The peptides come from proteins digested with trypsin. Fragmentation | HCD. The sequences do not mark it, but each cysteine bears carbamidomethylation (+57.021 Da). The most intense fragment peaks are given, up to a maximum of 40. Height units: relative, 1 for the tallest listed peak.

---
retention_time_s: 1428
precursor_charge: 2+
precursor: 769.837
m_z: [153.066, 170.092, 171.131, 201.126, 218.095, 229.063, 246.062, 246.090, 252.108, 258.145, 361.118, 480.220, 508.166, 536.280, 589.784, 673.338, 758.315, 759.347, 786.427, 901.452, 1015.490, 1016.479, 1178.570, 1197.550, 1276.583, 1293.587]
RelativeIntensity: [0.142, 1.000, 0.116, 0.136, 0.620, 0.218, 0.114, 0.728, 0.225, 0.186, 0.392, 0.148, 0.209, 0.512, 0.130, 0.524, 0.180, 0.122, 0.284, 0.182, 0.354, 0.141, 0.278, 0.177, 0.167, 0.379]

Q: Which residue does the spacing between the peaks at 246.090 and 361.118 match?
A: Gap 115.028: aspartate (D), residue mass 115.027.

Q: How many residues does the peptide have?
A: 12 amino acid residues.

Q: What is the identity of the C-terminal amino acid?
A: K (lysine).

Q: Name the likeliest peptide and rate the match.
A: NMDYNDIHNFQK
Match confidence: 0.99

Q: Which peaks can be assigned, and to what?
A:
| m/z | ion |
|---|---|
| 218.095 | a2+ |
| 229.063 | b2-NH3+ |
| 246.090 | b2+ |
| 252.108 | internal HN |
| 258.145 | y2-NH3+ |
| 361.118 | b3+ |
| 480.220 | internal NDIH |
| 508.166 | internal DYND |
| 536.280 | y4+ |
| 589.784 | y9++ |
| 673.338 | y5+ |
| 786.427 | y6+ |
| 901.452 | y7+ |
| 1015.490 | y8+ |
| 1178.570 | y9+ |
| 1276.583 | y10-NH3+ |
| 1293.587 | y10+ |

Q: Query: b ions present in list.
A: b2 and b3.

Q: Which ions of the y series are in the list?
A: y4, y5, y6, y7, y8, y9 and y10.

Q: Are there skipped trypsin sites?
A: No missed sites.